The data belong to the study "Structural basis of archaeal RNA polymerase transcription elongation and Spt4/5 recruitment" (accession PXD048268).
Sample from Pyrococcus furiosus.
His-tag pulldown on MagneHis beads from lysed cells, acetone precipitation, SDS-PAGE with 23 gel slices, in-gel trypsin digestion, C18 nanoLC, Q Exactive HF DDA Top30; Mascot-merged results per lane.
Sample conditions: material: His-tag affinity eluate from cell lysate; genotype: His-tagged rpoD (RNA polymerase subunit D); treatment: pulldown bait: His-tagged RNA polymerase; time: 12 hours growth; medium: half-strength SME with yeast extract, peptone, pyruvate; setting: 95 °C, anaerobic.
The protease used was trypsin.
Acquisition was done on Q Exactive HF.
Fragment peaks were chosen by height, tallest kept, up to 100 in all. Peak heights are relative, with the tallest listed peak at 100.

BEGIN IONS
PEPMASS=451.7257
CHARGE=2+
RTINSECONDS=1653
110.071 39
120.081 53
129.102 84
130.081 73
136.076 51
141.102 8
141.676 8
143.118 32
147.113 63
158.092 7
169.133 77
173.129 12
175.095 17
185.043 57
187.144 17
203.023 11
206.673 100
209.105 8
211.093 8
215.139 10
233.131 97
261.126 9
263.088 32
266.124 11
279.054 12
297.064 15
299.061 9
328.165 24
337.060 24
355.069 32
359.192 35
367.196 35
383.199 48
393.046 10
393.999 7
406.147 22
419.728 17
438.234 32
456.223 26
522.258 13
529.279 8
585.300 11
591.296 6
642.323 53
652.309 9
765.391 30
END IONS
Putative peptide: M(ox)LGFAGYK, 0.99
Mods: oxidation on M1
Chemical formula: C42H63N9O11S
Calculated mass: 901.4368 Da
Share of listed intensity explained: 38%
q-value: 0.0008
Source protein: Large ribosomal subunit protein uL3 (rpl3, Q8TZZ8)
Location: 38-45
Neutral mass: 901.437 Da
Residues whose order the peaks leave open: M1-L2, G6-Y7
Interpreted peaks: F immonium at 120.08; y1-H2O at 129.10; Y immonium at 136.08; y1 at 147.11; a2 at 233.13; b2 at 261.13; y3 at 367.20; p-CH4SO++ at 419.73; y4 at 438.23; b6-CH4SO at 529.28; y5 at 585.30; y6 at 642.32